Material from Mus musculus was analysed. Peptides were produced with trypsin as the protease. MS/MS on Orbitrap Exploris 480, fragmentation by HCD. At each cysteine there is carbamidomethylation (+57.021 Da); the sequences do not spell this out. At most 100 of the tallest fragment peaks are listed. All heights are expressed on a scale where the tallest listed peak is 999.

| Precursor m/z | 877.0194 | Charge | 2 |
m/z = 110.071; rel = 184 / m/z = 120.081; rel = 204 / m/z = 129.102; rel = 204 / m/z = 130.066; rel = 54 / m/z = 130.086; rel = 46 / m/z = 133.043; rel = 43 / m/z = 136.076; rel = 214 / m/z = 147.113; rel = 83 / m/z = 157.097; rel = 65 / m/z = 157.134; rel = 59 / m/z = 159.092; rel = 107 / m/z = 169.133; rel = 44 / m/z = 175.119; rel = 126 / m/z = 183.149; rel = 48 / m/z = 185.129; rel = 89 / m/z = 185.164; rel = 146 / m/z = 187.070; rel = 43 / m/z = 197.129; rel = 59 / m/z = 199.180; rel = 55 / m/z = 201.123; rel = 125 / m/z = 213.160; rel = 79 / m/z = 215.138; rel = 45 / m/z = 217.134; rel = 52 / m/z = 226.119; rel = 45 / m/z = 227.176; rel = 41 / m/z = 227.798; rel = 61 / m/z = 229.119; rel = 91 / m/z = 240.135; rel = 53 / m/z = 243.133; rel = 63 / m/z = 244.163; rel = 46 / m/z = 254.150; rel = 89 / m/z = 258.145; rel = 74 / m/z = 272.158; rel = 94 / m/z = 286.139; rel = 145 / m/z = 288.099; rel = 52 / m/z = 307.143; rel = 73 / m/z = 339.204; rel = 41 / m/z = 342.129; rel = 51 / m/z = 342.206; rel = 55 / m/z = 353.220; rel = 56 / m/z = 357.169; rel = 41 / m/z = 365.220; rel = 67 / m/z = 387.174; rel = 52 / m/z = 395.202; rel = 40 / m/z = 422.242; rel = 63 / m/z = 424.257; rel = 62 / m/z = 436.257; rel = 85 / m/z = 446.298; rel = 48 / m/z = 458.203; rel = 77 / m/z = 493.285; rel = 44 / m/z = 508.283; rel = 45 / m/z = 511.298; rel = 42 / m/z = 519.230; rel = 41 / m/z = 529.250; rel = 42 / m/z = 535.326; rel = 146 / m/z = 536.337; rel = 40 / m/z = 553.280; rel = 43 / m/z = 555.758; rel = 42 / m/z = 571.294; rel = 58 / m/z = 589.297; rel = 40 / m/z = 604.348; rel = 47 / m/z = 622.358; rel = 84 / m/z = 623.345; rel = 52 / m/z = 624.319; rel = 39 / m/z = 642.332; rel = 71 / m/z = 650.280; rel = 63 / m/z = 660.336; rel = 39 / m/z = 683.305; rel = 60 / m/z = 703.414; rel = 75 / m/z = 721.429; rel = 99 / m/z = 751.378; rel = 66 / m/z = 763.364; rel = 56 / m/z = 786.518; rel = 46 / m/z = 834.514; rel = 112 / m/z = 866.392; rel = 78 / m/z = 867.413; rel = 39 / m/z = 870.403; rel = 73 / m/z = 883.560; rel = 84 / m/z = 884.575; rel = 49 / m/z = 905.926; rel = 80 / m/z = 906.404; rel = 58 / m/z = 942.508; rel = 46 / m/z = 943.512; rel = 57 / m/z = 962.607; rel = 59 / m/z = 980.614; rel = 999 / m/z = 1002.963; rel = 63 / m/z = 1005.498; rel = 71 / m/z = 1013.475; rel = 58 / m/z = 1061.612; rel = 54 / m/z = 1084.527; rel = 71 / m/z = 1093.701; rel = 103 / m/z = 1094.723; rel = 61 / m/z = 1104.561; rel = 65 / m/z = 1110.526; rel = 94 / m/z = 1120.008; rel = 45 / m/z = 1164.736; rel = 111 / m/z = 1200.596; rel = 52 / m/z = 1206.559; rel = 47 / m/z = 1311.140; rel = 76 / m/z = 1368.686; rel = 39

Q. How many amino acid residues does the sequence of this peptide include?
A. 18 residues.

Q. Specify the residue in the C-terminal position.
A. K = lysine.

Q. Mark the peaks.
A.
mz,ion
129.10,y(1)-H2O
130.09,y(1)-NH3
147.11,y(1)
157.13,a(2)
185.13,b(2)
240.14,int SVA-H2O
244.16,a(3)
254.15,b(3)-H2O
258.15,int SVA
272.16,b(3)
339.20,int PGLA
365.22,int LPPG
436.26,int PPGLA
446.30,y(4)
535.33,int PPGLAV
571.29,b(6)-H2O
589.30,b(6)
642.33,b(7)-H2O
660.34,b(7)
786.52,y(8)
883.56,y(9)
962.61,y(10)-H2O
980.61,y(10)
1093.70,y(11)
1164.74,y(12)

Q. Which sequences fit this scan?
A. ALSMSVALPPGLAVSVLK
Match probability: 99%
Probably mixed in: VGEVTYVELLMDAEGK [z=2] - b(2) 157.10, b(3) 286.14, y(6) 650.28, y(7) 763.36, y(9) 1005.50, y(10) 1104.56